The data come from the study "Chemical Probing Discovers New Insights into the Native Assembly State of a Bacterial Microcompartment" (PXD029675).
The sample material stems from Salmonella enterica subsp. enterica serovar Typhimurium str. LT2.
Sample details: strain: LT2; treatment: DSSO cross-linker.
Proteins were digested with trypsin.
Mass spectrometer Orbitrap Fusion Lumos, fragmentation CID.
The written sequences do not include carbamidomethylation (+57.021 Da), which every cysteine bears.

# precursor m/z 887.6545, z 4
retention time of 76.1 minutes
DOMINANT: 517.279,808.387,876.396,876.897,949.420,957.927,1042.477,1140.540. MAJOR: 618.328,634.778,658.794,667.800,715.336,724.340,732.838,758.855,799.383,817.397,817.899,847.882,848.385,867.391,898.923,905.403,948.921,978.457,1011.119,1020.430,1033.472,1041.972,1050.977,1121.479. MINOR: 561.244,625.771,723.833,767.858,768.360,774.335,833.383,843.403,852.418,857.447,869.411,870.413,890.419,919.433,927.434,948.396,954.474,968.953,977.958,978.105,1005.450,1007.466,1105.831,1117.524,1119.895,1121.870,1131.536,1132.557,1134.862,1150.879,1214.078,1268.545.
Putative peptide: LGMLGHTCYAETISVYGTEPVFTDGDDTPWSK, confident
Theoretical neutral mass: 3546.5959 Da | Error: -2.0 ppm | Share of listed intensity explained: 78% | Bonds covered: 16 of 31 | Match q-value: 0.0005 | Precursor neutral mass: 3546.589 Da | Order taken from the database: L1-Y9, A10-T12, P20-V21, P29-K32
Assignments: [(517.28, "y4"), (561.24, "y10²⁺"), (618.33, "y5"), (625.77, "y11-H2O²⁺"), (634.78, "y11²⁺"), (658.79, "b12-H2O²⁺"), (667.80, "b12²⁺"), (723.83, "y13-H2O²⁺"), (724.34, "b13²⁺"), (732.84, "y13²⁺"), (758.86, "b14-H2O²⁺"), (767.86, "b14²⁺"), (768.36, "b14²⁺ M+1"), (808.39, "b15-H2O²⁺"), (817.40, "b15²⁺"), (817.90, "b15²⁺ M+1"), (847.88, "y15²⁺"), (848.39, "y7"), (867.39, "y16-H2O²⁺"), (876.40, "y16²⁺"), (876.90, "y16²⁺ M+1"), (898.92, "b16²⁺"), (905.40, "y8"), (927.43, "b17²⁺"), (948.92, "y17-H2O²⁺"), (949.42, "y17-NH3²⁺"), (957.93, "y17²⁺"), (968.95, "b18-H2O²⁺"), (977.96, "b18²⁺"), (1007.47, "y18²⁺"), (1020.43, "y9"), (1033.47, "b9"), (1041.97, "y19-H2O²⁺"), (1042.48, "b19²⁺"), (1050.98, "y19²⁺"), (1121.48, "y10"), (1131.54, "b21-H2O²⁺"), (1140.54, "b21²⁺"), (1214.08, "b22²⁺"), (1268.55, "y11")]